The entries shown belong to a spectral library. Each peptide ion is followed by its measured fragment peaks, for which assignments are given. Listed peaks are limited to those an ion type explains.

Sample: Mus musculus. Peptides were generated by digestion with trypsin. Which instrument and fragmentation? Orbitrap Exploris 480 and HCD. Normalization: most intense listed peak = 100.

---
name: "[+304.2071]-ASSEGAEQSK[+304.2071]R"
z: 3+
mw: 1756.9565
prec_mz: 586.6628
mz_values: [175.1202, 305.2158, 376.2537, 411.7615, 463.2872, 540.3135, 550.3201, 590.3987, 677.4303, 679.3628, 691.8680, 692.3699, 736.3853, 807.4233, 936.4658, 1064.5256, 1079.6179, 1382.7289]
intensity_values: [100, 38, 43, 31, 21, 35, 24, 19, 26, 44, 19, 20, 51, 52, 39, 16, 38, 35]
label: ["y1", "tag ion", "b1", "y4²⁺", "b2", "y7²⁺", "b3", "y2-NH3", "y3-NH3", "b4", "y10²⁺", "y10²⁺ M+1", "b5", "b6", "b7", "b8", "y7", "y10"]
Confidence: very strong

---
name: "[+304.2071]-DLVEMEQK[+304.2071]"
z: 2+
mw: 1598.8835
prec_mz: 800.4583
mz_values: [305.2160, 420.2444, 451.3231, 505.3345, 533.3292, 561.3725, 562.3561, 579.3823, 604.4030, 632.3981, 708.4253, 761.4417, 839.4675, 864.4883, 892.4833, 968.5119, 993.5337, 1021.5266, 1067.5743, 1121.5906, 1149.5863, 1180.6665]
intensity_values: [27, 100, 49, 12, 73, 5, 9, 38, 17, 63, 22, 77, 42, 8, 31, 38, 9, 40, 15, 10, 20, 23]
label: ["tag ion", "b1", "y1", "a2", "b2", "y2-H2O", "y2-NH3", "y2", "a3", "b3", "y3", "b4", "y4", "a5", "b5", "y5", "a6", "b6", "y6", "a7", "b7", "y7"]
Confidence: very strong

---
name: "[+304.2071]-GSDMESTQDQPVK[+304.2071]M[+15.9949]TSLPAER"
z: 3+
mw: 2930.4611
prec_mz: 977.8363
mz_values: [175.1200, 305.2162, 362.2385, 449.2705, 455.2281, 472.2544, 536.3033, 564.2988, 585.3391, 672.3716, 695.3391, 773.4198, 806.9735, 824.3857, 838.9730, 856.4579, 911.4175, 956.5025, 1012.4626, 1255.5511, 1352.7721, 1383.6133, 1484.8850]
intensity_values: [72, 35, 11, 10, 15, 81, 11, 64, 13, 27, 12, 36, 15, 19, 13, 19, 14, 100, 12, 43, 9, 20, 24]
label: ["y1", "tag ion", "b1", "b2", "y4-NH3", "y4", "a3", "b3", "y5", "y6", "b4", "y7", "y12-CH4SO²⁺", "b5", "y12²⁺", "y8-CH4SO", "b6", "parent-CH4SO³⁺", "b7", "b9", "y9", "b10", "y11-CH4SO"]
Confidence: very strong